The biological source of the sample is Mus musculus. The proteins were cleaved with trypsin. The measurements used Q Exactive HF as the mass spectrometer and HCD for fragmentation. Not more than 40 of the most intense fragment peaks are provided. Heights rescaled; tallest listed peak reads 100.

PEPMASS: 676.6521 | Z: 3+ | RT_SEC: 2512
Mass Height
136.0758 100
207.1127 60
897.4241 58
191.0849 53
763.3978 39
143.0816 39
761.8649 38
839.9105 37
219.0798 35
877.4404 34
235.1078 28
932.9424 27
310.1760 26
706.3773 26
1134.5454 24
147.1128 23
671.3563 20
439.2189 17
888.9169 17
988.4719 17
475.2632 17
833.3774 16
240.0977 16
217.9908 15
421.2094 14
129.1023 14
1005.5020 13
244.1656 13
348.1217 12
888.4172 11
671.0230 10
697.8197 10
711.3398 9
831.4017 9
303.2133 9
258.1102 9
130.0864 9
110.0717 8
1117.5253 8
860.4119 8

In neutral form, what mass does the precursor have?
It is 2026.934 Da, since (m/z − 1.00728) × 3 gives that value.

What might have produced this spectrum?
YADGVTGRVEFNEDGDRK, 99%

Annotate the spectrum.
{"y1-H2O": 129.1023, "y1-NH3": 130.0864, "imm Y": 136.0758, "y1": 147.1128, "a2": 207.1127, "b2": 235.1078, "y2": 303.2133, "y4": 475.2632, "y12^2": 711.3398, "y13^2": 761.8649, "y15-NH3^2": 831.4017, "y7": 833.3774, "y15^2": 839.9105, "y16-H2O^2": 888.4172, "y16-NH3^2": 888.9169, "y16^2": 897.4241, "y17^2": 932.9424}
Looks chimeric with: SMEQNGPGLEYK [z=2] - b2 219.0798, y2 310.1760, b3 348.1217, y3 439.2189, y6 706.3773, y7 763.3978, y8 877.4404, y9 1005.5020, y10 1134.5454